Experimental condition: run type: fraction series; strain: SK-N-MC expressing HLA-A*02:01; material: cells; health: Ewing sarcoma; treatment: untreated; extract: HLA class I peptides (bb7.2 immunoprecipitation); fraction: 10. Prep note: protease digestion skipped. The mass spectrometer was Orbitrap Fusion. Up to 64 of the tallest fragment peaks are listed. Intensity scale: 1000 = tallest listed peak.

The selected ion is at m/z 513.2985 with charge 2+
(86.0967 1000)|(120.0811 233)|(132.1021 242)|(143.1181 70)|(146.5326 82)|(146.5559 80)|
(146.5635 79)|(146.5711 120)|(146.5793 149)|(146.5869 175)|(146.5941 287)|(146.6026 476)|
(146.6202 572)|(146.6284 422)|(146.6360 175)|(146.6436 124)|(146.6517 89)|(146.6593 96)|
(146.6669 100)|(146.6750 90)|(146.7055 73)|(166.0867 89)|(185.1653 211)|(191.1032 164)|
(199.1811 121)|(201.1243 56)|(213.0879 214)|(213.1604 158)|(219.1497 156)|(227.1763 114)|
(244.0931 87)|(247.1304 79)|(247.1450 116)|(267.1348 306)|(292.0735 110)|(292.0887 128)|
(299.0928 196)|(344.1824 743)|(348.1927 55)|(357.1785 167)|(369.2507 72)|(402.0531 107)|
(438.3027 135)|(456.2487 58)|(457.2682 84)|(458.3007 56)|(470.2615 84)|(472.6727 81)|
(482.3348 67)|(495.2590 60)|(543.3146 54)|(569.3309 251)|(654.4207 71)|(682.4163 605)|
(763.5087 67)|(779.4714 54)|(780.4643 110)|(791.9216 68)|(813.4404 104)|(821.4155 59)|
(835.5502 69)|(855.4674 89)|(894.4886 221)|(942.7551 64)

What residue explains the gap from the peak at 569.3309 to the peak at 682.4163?
The separation is 113.0854, consistent with leucine or isoleucine (L/I) at residue mass 113.0841.

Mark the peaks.
y1 +L 132.1021, y2 +D 247.1304, y3 +P 344.1824, y4 +L 457.2682, y7 +IDQ 813.4404, b2 +VI 213.1604, b5 +IDQ 569.3309, b6 +L 682.4163, b7 +P 779.4714, b8 +D 894.4886, a2 185.1653, a6 654.4207, int IDQ 357.1785, int IIDQ 470.2615, L/I immonium 86.0967

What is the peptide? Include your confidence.
  VIIDQLPDL (prob. 0.98)
Further peaks fit a co-eluting peptide: LLAALPALATA, 2+, precursor 512.82. Ions: y2 191.1032, b2 227.1763, b4 369.2507, b5 482.3348, y6 543.3146, b8 763.5087